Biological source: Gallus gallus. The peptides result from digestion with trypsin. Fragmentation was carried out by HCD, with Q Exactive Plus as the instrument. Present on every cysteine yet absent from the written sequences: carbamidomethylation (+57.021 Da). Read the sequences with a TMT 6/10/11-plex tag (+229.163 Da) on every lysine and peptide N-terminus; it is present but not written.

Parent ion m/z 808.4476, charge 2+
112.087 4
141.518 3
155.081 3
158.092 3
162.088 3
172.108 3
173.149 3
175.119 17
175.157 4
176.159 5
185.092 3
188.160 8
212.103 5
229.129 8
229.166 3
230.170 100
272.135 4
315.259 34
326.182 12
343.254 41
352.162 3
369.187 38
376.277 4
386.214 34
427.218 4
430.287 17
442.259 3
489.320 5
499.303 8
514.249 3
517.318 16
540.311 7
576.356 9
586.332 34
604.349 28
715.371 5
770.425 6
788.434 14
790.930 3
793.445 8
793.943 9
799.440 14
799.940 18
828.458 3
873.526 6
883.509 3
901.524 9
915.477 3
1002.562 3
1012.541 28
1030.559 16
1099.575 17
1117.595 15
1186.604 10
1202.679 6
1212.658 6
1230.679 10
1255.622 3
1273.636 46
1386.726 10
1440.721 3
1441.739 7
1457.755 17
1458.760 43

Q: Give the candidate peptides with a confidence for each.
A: ISSSPSIESLPGGR
Reliability: 0.99

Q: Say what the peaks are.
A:
mz,ion
230.170,tag ion
1273.636,y13
343.254,b1
369.187,y4-17
315.259,a1
386.214,y4
586.332,y6
1012.541,y10
604.349,b4
799.940,p-17^2+
1099.575,y11
430.287,b2
175.119,y1
517.318,b3
1030.559,b8
1117.595,b9
788.434,b6
799.440,p-18^2+
1186.604,y12
1230.679,b10
901.524,b7
576.356,a4
499.303,y5
1202.679,a10
770.425,b6-18
873.526,a7
1212.658,b10-18
489.320,a3
212.103,int(PGG)
715.371,y7
112.087,R-17 immonium
272.135,y3-17
427.218,int(PSIE)
158.092,y1-17
514.249,int(PSIES)
828.458,y8
155.081,int(PG)
185.092,int(SP)
915.477,y9
883.509,b7-18
1255.622,y13-18
1002.562,a8

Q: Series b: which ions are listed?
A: b1, b2, b3, b4, b6, b7, b8, b9 and b10.

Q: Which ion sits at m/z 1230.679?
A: You are looking at b10 at m/z 1230.679, which corresponds to the first 10 residues (ISSSPSIESL), charge 1+.

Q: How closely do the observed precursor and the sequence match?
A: Computed m/z 808.4463, giving +1.6 ppm error.